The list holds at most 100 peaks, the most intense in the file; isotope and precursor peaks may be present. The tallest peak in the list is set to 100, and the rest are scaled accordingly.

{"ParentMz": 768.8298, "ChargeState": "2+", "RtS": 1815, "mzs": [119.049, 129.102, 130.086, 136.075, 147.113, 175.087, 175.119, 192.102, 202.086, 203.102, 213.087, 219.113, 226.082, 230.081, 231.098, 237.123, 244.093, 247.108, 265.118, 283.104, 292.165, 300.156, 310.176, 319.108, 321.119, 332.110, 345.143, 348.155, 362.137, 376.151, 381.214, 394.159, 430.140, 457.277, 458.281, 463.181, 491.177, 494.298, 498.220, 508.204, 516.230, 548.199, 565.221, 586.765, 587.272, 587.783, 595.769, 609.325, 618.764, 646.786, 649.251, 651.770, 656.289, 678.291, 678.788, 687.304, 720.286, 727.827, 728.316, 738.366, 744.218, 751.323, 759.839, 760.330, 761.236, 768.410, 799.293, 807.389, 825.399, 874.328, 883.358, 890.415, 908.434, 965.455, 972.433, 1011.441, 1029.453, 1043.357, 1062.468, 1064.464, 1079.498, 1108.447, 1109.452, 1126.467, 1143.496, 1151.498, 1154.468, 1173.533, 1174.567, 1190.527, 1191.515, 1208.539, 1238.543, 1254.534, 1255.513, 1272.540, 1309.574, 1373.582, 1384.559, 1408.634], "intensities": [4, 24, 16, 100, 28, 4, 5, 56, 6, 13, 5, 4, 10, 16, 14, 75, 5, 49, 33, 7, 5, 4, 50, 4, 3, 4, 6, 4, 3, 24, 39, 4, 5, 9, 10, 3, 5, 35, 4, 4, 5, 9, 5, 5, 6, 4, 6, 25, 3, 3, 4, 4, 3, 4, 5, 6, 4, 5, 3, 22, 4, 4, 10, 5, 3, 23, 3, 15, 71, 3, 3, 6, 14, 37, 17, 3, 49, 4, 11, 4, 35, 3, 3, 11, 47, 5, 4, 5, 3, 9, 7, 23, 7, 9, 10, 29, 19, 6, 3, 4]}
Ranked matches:
  YTENGM[+15.9949]SEDLAYK | very strong
Calculated mass: 1535.6450 Da
Error: +0.0 ppm
Precursor neutral mass: 1535.645 Da
Order taken from the database: none
Fragment annotation:
mz,ion
129.102,y1-H2O
130.086,y1-NH3
136.075,imm(Y)
147.113,y1
203.102,int(TE-CO)
213.087,int(TE-H2O)
226.082,int(EN-H2O)
231.098,int(TE)
237.123,a2
244.093,int(EN)
247.108,b2-H2O
265.118,b2
292.165,y2-H2O
300.156,int(DLA)
310.176,y2
319.108,int(NGM[+15.9949])
332.110,int(SED)
345.143,int(TEN)
376.151,b3-H2O
381.214,y3
394.159,b3
491.177,b4-NH3
494.298,y4
508.204,b4
548.199,b5-NH3
565.221,b5
609.325,y5
678.291,y12-H2O^2
678.788,y12-NH3^2
687.304,y12^2
738.366,y6
799.293,b7
807.389,y7-H2O
825.399,y7
908.434,y8-CH4SO
965.455,y9-CH4SO
972.433,y8
1011.441,y9-H2O
1029.453,y9
1043.357,b9
1079.498,y10-CH4SO
1126.467,y10-NH3
1143.496,y10
1208.539,y11-CH4SO
1254.534,y11-H2O
1255.513,y11-NH3
1272.540,y11
1373.582,y12

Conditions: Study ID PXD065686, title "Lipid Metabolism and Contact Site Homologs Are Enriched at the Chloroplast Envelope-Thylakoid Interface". Sample: Lathyrus oleraceus. The sample: material: chloroplast membrane fraction; extract: sucrose gradient membrane fraction, in-gel tryptic digest. The peptides result from digestion with trypsin. The peptides were measured on Orbitrap Eclipse.